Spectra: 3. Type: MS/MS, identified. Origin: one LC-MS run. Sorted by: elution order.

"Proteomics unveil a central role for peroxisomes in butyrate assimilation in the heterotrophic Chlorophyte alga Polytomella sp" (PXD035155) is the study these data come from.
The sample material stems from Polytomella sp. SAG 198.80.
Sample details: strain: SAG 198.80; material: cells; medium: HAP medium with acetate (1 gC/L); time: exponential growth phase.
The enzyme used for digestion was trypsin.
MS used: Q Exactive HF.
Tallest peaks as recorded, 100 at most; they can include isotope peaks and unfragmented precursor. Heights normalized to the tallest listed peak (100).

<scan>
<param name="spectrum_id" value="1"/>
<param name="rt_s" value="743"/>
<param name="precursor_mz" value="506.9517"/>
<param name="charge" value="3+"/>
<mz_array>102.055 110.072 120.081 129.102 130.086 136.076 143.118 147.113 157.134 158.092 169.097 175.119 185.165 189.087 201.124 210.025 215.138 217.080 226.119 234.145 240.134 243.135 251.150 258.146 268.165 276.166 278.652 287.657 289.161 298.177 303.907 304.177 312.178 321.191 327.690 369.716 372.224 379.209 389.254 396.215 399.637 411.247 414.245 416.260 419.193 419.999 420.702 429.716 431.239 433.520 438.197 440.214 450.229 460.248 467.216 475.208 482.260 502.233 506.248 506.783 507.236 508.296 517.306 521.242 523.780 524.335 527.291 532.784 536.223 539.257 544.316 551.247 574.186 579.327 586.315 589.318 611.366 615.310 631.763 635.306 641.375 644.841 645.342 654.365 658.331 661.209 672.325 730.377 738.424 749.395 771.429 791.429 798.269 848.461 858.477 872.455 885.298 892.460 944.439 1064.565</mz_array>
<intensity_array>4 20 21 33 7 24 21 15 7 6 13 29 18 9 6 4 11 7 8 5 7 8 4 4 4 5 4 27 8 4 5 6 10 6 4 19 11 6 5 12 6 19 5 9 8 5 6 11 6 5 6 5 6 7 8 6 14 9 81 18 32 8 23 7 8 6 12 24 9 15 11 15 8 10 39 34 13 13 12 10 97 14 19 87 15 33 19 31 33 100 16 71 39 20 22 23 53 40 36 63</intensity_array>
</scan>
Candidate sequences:
1. VLELTATHHQITR [confident]
Theoretical neutral mass: 1517.8314 Da | Precursor mass error: +1.2 ppm | Observed mass: 1517.833 Da
Labelled peaks: 102.055 [imm(E)]; 110.072 [imm(H)]; 158.092 [y1-NH3]; 175.119 [y1]; 185.165 [a2]; 276.166 [y2]; 327.690 [y5++]; 372.224 [y3-NH3]; 379.209 [internal-HQI]; 389.254 [y3]; 396.215 [y6++]; 482.260 [y8++]; 517.306 [y4]; 523.780 [y9-H2O++]; 532.784 [y9++]; 589.318 [y10++]; 644.841 [y11-H2O++]; 645.342 [y11-NH3++]; 654.365 [y5]; 791.429 [y6]; 892.460 [y7]; 1064.565 [y9]

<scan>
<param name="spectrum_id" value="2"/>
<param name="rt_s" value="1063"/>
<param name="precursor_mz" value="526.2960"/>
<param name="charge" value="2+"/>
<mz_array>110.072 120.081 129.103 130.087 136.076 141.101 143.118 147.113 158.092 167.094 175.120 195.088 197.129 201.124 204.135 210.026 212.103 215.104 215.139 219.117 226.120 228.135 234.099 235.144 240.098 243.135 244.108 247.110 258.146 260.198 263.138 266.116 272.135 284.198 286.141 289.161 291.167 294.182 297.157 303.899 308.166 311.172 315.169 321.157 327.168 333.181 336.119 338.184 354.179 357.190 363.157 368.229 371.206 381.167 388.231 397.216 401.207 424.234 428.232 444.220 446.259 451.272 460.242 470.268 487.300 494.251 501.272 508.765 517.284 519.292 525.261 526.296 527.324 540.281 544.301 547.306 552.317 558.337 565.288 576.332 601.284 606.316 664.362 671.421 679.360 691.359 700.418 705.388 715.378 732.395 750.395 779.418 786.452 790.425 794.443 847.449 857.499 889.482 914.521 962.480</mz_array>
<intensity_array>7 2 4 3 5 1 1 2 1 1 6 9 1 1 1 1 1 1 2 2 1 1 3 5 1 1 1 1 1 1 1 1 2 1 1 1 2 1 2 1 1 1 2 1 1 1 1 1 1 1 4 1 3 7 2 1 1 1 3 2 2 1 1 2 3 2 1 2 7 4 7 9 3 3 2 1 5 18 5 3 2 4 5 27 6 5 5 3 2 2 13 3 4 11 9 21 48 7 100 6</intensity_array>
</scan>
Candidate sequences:
1. HGWIAVVNR [confident]
Theoretical neutral mass: 1050.5723 Da | Precursor mass error: +4.9 ppm | Observed mass: 1050.577 Da
Labelled peaks: 110.072 [imm(H)]; 158.092 [y1-NH3]; 167.094 [a2]; 175.120 [y1]; 195.088 [b2]; 244.108 [internal-GW]; 272.135 [y2-NH3]; 284.198 [internal-IAV]; 289.161 [y2]; 357.190 [internal-GWI]; 363.157 [b3-H2O]; 371.206 [y3-NH3]; 381.167 [b3]; 388.231 [y3]; 428.232 [internal-GWIA]; 470.268 [y4-NH3]; 487.300 [y4]; 494.251 [b4]; 517.284 [precursor-H2O++]; 526.296 [precursor++]; 558.337 [y5]; 565.288 [b5]; 664.362 [b6]; 671.421 [y6]; 857.499 [y7]; 914.521 [y8]

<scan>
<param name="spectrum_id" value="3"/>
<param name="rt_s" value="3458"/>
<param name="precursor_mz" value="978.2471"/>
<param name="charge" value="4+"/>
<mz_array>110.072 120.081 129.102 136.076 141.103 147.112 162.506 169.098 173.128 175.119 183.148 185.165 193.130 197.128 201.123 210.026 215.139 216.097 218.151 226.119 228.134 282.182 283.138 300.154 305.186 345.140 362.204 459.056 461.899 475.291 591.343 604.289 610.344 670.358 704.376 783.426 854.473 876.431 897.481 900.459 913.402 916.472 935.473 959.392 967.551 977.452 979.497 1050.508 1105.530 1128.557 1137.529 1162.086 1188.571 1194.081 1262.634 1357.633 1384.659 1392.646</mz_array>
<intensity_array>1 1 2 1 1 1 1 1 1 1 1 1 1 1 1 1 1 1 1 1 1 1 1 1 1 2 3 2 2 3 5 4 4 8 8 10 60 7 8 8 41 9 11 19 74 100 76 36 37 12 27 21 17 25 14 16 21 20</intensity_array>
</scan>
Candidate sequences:
1. KANLQDIAILTGGEVISEELGFKM[Oxidation]ENLEM[Oxidation]TQLGSAK [probable]
Theoretical neutral mass: 3908.9751 Da | Precursor mass error: -4.0 ppm | Observed mass: 3908.959 Da
Labelled peaks: 120.081 [imm(F)]; 129.102 [y1-H2O]; 147.112 [y1]; 197.128 [internal-LT-H2O]; 201.123 [y2-NH3]; 215.139 [internal-LT]; 216.097 [internal-TGG]; 218.151 [y2]; 228.134 [internal-NL]; 300.154 [internal-DIA]; 305.186 [y3]; 345.140 [internal-TGGE]; 362.204 [y4]; 475.291 [y5]; 591.343 [b11++]; 670.358 [b6]; 704.376 [b14-NH3++]; 783.426 [b7]; 854.473 [b8]; 916.472 [y9-CH4SO]; 967.551 [b9]; 1105.530 [y20-CH4SO++]; 1137.529 [y20++]; 1162.086 [y21-CH4SO++]; 1194.081 [y21++]